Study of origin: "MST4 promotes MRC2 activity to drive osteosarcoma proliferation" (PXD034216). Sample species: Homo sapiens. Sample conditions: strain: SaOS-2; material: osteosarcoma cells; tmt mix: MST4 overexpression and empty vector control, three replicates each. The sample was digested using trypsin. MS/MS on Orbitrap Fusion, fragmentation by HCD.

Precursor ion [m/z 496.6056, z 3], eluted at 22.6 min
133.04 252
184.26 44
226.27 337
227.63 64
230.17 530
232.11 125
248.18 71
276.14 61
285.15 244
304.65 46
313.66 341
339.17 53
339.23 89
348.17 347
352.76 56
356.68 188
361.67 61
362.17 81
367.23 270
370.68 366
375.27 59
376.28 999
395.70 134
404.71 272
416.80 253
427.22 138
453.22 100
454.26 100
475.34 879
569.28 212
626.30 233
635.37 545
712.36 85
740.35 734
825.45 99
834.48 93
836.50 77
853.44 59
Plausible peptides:
- [TMT6plex]-HSDGNLC[Carbamidomethyl]VK[TMT6plex]: 99%
Mods: a TMT 6/10/11-plex tag on the N-terminus, carbamidomethylation on C7 and a TMT 6/10/11-plex tag on K9
Molecular formula: C57[13C]8H108N16[15N]2O19S
Mass error: -1.2 ppm
Share of listed intensity explained: 73%
Backbone bonds with an ion: 8 of 8
Protein: Signal recognition particle 9 kDa protein (SRP9, P49458)
Protein positions: 33-41
Organism: Homo sapiens
Precursor neutral mass: 1486.795 Da
Order not shown by the fragments: none
Ions assigned:
376.28 y1
475.34 y2
740.35 b5
635.37 y3
230.17 cleaved tag
370.68 b5++
313.66 b4++
367.23 b1
133.04 immonium C(cam)
285.15 b3++
626.30 b4
569.28 b3
427.22 b6++
454.26 b2
339.23 a1
712.36 a5
362.17 b5-NH3++
227.63 b2++
361.67 b5-H2O++
276.14 b3-H2O++
853.44 b6
304.65 b4-H2O++